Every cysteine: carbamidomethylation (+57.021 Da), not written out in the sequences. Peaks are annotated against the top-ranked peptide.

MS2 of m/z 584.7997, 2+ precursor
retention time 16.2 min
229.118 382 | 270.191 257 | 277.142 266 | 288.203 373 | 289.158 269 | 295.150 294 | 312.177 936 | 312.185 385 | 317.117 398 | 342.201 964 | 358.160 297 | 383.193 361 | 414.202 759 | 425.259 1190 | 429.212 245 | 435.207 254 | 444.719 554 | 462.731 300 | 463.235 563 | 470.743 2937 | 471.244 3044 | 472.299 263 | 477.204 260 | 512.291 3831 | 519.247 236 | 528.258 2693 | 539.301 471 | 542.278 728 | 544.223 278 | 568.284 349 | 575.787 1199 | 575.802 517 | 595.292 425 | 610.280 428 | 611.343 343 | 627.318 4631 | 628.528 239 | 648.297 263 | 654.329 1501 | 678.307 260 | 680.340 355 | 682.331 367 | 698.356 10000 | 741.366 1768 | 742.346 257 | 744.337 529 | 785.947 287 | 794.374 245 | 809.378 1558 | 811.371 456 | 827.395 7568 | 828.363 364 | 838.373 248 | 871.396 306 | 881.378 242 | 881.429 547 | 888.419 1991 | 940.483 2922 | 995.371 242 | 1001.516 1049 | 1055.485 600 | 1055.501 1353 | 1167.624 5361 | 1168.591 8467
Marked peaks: 312.177 [y2], 425.259 [y3], 512.291 [y4], 627.318 [y5], 698.356 [y6], 827.395 [y7], 414.202 [y7^2], 940.483 [y8], 470.743 [y8^2], 1055.501 [y9], 528.258 [y9^2], 229.118 [b2], 342.201 [b3], 471.244 [b4], 542.278 [b5], 744.337 [b7], 295.150 [y2-NH3], 680.340 [y6-H2O], 809.378 [y7-H2O], 519.247 [y9-H2O^2], 575.802 [p-H2O^2], 1168.591 [p], 358.160 [internal DLE]
Best hit: LDLEADSLHR
How sure: 0.99
Other possibilities: -
Monoisotopic mass: 1167.5884 Da
Mass error: -3.0 ppm
Share of listed intensity explained: 69%
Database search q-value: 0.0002
Protein match: 3'-5' exonuclease (Amuc_0573, B2UPD3)
Position in protein: 25-34

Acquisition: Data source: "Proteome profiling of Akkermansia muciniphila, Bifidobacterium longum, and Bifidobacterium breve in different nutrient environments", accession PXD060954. Biological source: Akkermansia muciniphila ATCC BAA-835. Sample details: strain: ATCC BAA-835; treatment: monoculture; medium: BHI base medium; material: cell pellet; time: 24 h. Proteolysis was carried out with trypsin. Spectra were acquired on timsTOF Pro.